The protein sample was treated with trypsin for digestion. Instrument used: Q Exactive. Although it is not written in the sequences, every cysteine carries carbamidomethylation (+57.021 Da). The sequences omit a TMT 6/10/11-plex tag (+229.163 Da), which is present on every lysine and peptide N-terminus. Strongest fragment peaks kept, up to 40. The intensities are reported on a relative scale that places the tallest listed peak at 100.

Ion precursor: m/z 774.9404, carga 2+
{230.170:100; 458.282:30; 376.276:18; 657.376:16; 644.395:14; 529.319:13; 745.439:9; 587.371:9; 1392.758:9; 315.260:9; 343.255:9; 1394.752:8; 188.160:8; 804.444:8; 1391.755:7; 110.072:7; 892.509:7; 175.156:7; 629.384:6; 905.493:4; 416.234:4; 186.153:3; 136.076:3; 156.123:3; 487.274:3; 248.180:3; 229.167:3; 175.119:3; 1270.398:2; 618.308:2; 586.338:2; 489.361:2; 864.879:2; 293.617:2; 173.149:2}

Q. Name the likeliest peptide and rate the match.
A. LDAQFTGPNK (confident, 99%)

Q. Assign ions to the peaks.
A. 230.170 cleaved tag, 458.282 b2, 376.276 y1, 657.376 b4, 644.395 y4, 529.319 b3, 745.439 y5, 587.371 y3, 315.260 a1, 343.255 b1, 804.444 b5, 892.509 y6, 629.384 a4, 905.493 b6

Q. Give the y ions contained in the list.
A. y1, y3, y4, y5 and y6.

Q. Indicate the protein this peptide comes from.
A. Filamin-A isoform X1 (flna, A0A8M3AYA1), residues 911 to 920.

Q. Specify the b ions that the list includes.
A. b1, b2, b3, b4, b5 and b6.